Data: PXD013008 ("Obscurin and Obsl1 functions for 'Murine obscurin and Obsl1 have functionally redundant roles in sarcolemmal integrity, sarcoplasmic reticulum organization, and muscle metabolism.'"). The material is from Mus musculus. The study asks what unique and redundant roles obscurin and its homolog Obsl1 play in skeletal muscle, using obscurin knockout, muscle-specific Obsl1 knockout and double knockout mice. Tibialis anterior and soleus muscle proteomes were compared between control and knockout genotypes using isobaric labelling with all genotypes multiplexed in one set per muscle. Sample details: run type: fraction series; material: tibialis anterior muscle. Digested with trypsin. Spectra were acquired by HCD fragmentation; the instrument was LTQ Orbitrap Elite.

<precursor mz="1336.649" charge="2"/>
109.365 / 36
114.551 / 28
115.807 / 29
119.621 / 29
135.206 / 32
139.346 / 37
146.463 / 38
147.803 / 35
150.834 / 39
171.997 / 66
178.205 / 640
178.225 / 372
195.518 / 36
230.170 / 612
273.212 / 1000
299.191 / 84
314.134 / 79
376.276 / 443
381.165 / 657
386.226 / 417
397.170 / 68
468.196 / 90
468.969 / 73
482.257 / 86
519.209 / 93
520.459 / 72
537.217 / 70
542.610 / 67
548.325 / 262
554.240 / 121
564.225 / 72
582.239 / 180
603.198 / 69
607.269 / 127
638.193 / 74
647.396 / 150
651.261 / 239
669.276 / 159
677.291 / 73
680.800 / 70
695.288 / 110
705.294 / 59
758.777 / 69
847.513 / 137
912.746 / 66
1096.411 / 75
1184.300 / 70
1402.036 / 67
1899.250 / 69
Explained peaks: [(376.276, "y1"), (548.325, "y3"), (647.396, "y4"), (847.513, "y6"), (381.165, "b1"), (468.196, "b2"), (582.239, "b3"), (669.276, "b4"), (564.225, "b3-H2O"), (651.261, "b4-H2O"), (554.240, "a3"), (314.134, "int. EPS"), (230.170, "intact tag")]
Proposed peptide: [+229.1629]-C[+47.9847]SNSAGVGEPSETTEVTVVGDK[+229.1629] (0.40); alternatively none of these (0.60)